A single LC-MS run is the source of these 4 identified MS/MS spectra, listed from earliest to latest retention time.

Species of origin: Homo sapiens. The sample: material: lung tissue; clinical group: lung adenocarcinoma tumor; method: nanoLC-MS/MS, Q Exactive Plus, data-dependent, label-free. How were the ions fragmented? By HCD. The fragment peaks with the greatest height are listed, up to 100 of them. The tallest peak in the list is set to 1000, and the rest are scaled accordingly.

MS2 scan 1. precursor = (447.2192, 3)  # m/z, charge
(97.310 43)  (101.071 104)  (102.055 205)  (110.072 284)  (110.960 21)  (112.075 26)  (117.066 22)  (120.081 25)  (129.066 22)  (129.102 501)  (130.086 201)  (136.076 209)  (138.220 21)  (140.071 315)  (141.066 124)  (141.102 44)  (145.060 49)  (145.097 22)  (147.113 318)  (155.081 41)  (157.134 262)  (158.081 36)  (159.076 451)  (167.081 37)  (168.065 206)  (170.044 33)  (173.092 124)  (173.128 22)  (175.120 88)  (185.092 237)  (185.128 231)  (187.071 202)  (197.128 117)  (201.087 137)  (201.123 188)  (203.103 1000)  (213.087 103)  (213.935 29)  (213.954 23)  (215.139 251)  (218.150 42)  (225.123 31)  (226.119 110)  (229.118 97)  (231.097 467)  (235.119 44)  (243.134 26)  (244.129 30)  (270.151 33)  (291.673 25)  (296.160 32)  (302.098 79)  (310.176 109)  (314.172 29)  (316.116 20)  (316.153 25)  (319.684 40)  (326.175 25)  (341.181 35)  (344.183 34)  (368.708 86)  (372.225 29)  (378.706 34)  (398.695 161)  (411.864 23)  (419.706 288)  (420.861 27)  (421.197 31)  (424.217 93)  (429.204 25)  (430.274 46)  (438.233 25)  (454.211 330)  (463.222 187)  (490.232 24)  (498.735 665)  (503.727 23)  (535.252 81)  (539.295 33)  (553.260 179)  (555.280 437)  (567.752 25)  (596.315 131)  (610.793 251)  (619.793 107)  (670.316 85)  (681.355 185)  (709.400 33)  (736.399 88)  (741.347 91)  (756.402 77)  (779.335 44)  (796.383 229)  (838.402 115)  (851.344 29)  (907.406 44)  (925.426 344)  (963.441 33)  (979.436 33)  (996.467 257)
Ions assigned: 147.113 -> y1 +K | 310.176 -> y2 +Y | 424.217 -> y3 +N | 553.260 -> y4 +E | 681.355 -> y5 +K | 341.181 -> y5++ | 796.383 -> y6 +D | 398.695 -> y6++ | 925.426 -> y7 +E | 463.222 -> y7++ | 996.467 -> y8 +A | 498.735 -> y8++ | 555.280 -> y9++ +L | 619.793 -> y10++ +E | 231.097 -> b2 +TE | 344.183 -> b3 +L | 129.102 -> y1-H2O | 130.086 -> y1-NH3 | 535.252 -> y4-H2O | 907.406 -> y7-H2O | 454.211 -> y7-H2O++ | 979.436 -> y8-NH3 | 610.793 -> y10-H2O++ | 213.087 -> b2-H2O | 326.175 -> b3-H2O | 203.103 -> a2 | 157.134 -> int. LA-CO | 173.092 -> int. AE-CO | 185.128 -> int. LA | 201.087 -> int. AE | 215.139 -> int. EL-CO | 225.123 -> int. EL-H2O | 243.134 -> int. EL | 244.129 -> int. DK | 296.160 -> int. ELA-H2O | 314.172 -> int. ELA | 316.116 -> int. AED | 102.055 -> imm E | 136.076 -> imm Y
Top candidate: TELAEDKENYK (firm)
PTMs: none; Monoisotopic mass: 1338.6303 Da; Error: +4.1 ppm; Explained intensity: 63%; Bonds covered: 10 of 10; Protein match: Heat shock protein HSP 90-alpha (HSP90AA1, P07900); Location: 425-435; Residues the ladder does not order: none

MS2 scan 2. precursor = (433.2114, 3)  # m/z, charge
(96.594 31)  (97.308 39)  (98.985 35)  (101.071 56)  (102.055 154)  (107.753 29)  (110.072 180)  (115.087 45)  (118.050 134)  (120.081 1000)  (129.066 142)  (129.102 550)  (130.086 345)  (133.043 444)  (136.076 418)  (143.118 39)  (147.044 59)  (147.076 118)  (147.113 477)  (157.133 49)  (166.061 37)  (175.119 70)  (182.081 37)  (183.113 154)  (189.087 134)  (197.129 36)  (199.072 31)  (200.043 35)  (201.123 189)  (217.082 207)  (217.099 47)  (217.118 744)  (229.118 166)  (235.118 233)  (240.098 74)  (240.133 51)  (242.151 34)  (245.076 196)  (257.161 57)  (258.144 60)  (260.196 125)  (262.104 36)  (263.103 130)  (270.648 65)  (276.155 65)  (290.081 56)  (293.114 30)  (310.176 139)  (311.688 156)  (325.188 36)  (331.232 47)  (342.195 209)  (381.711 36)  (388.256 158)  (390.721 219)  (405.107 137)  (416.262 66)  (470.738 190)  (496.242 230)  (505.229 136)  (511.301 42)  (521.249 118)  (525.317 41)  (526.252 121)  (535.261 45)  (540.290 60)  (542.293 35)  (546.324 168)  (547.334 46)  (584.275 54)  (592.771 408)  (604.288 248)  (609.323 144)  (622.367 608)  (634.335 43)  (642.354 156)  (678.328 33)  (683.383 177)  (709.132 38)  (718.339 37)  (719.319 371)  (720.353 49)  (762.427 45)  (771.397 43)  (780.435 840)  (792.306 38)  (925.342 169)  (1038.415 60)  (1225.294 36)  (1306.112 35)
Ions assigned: 147.113 -> y1 +K | 260.196 -> y2 +L | 331.232 -> y3 +A | 546.324 -> y5 +SQ | 683.383 -> y6 +H | 342.195 -> y6++ | 780.435 -> y7 +P | 390.721 -> y7++ | 470.738 -> y8++ +C(cam) | 535.261 -> y9++ +E | 592.771 -> y10++ +D | 229.118 -> b2 +LD | 129.102 -> y1-H2O | 130.086 -> y1-NH3 | 762.427 -> y7-H2O | 526.252 -> y9-H2O++ | 201.123 -> a2 | 405.107 -> int. DEC(cam) | 521.249 -> int. PHSQA | 101.071 -> imm Q | 102.055 -> imm E | 110.072 -> imm H | 133.043 -> imm C(cam)
Top candidate: LDEC(cam)PHSQALK (firm)
PTMs: carbamidomethylation on C4; Monoisotopic mass: 1296.6132 Da; Error: -0.7 ppm; Explained intensity: 40%; Bonds covered: 9 of 10; Protein match: Anterior gradient protein 2 homolog (AGR2, O95994); Location: 78-88; Residues the ladder does not order: S7-Q8

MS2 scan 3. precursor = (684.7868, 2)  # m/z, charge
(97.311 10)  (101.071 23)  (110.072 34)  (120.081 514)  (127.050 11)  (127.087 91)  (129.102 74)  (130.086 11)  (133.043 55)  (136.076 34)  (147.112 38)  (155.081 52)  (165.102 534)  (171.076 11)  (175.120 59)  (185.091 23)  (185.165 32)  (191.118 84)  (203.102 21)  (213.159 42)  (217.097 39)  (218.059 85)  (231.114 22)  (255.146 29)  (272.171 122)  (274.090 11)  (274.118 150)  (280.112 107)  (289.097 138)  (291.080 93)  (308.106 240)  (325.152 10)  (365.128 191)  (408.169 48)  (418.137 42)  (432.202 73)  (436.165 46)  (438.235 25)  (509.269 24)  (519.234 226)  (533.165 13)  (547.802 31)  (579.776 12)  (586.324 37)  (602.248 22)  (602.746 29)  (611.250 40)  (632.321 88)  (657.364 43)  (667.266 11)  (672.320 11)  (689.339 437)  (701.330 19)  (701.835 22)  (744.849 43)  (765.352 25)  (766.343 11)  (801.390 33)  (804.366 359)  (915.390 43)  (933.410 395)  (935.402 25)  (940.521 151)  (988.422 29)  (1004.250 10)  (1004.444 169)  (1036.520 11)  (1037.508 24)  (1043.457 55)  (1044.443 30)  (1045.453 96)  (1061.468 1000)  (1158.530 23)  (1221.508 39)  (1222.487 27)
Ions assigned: 175.120 -> y1 +R | 272.171 -> y2 +P | 432.202 -> y3 +C(cam) | 519.234 -> y4 +S | 632.321 -> y5 +L | 689.339 -> y6 +G | 804.366 -> y7 +D | 933.410 -> y8 +E | 1004.444 -> y9 +A | 1061.468 -> y10 +G | 1221.508 -> y11 +C(cam) | 611.250 -> y11++ | 308.106 -> b2 +FC(cam) | 365.128 -> b3 +G | 436.165 -> b4 +A | 255.146 -> y2-NH3 | 672.320 -> y6-NH3 | 915.390 -> y8-H2O | 1043.457 -> y10-H2O | 1044.443 -> y10-NH3 | 602.248 -> y11-H2O++ | 280.112 -> a2 | 408.169 -> a4 | 218.059 -> int. C(cam)G | 289.097 -> int. C(cam)GA | 418.137 -> int. C(cam)GAE | 120.081 -> imm F | 133.043 -> imm C(cam) | 602.746 -> y11-H2O++ M+1
Top candidate: FC(cam)GAEDGLSC(cam)PR (firm)
PTMs: carbamidomethylation on C2 and carbamidomethylation on C10; Monoisotopic mass: 1367.5598 Da; Error: -0.6 ppm; Explained intensity: 68%; Bonds covered: 11 of 11; Protein match: Mucin-5AC (MUC5AC, P98088); Location: 4966-4977; Residues the ladder does not order: none

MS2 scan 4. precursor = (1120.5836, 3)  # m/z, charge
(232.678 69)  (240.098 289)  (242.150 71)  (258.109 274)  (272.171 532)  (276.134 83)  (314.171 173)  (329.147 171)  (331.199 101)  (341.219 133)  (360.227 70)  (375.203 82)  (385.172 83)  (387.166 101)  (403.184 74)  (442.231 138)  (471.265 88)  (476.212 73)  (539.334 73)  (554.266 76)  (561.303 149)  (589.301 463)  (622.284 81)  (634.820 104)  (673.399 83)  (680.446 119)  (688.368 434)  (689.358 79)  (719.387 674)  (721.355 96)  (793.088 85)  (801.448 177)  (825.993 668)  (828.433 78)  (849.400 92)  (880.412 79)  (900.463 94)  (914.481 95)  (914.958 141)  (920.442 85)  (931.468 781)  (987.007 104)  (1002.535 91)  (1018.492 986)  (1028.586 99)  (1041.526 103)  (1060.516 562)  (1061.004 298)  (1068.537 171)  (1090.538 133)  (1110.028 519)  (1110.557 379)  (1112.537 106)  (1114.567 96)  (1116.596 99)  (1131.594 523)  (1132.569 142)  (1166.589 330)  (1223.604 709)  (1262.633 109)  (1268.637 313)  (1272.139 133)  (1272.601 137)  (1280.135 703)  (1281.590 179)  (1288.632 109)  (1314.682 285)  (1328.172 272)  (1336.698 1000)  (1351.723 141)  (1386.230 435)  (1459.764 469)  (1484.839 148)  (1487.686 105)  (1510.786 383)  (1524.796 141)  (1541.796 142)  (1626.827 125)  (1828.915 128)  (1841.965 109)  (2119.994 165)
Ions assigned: 1132.569 -> y10 | 1510.786 -> y13 +KHL | 914.481 -> y16++ +TTD | 2119.994 -> y18 +YE | 1060.516 -> y18++ | 1166.589 -> y20++ +LV | 1223.604 -> y21++ +N | 1280.135 -> y22++ +L | 1336.698 -> y23++ +L | 1386.230 -> y24++ +V | 1459.764 -> y25++ +F | 314.171 -> b3 +LAE | 442.231 -> b4 +Q | 589.301 -> b5 +F | 688.368 -> b6 +V | 801.448 -> b7 +L | 1028.586 -> b9 +LN | 931.468 -> y8-NH3 | 1328.172 -> y23-NH3++ | 561.303 -> a5 | 1114.567 -> precursor-H2O+++ | 240.098 -> int. EQ-H2O | 258.109 -> int. EQ | 276.134 -> int. QF | 329.147 -> int. AEQ | 341.219 -> int. LLN | 360.227 -> int. FVL | 375.203 -> int. QFV | 476.212 -> int. AEQF
Top candidate: LAEQFVLLNLVYETTDKHLSPDGQ(deam)YVPRI (good)
PTMs: deamidation on Q24; Monoisotopic mass: 3358.7449 Da; Error: -4.7 ppm; Explained intensity: 48%; Bonds covered: 11 of 28; Protein match: Anterior gradient protein 2 homolog (AGR2, O95994); Location: 100-128; Residues the ladder does not order: L1-E3, L10-V11, Y12-E13, T14-D16, K17-L19, S20-I29